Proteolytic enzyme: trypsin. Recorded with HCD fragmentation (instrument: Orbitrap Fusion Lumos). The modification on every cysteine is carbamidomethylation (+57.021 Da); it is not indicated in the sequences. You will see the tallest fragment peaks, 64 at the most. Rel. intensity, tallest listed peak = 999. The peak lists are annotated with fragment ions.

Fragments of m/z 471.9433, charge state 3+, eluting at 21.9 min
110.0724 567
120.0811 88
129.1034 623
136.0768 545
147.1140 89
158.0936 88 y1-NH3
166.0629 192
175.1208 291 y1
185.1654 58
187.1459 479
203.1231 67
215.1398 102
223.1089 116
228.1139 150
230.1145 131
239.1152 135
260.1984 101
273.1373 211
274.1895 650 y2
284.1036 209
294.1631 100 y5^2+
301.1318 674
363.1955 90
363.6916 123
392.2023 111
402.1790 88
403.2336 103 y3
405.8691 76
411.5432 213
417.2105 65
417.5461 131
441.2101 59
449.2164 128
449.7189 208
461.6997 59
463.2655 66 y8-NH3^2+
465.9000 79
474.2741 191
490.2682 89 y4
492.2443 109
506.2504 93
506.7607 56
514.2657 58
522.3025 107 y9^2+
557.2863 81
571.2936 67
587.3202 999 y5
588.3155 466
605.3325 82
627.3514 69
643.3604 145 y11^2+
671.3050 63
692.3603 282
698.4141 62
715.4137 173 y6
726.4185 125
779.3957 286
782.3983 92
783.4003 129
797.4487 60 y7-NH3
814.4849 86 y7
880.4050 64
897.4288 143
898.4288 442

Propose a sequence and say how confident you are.
KEITQVKPSEVR
Match probability: 99%

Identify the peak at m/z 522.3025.
mz=522.3025; ion=y9^2+; description=the last 9 residues (TQVKPSEVR), charge 2+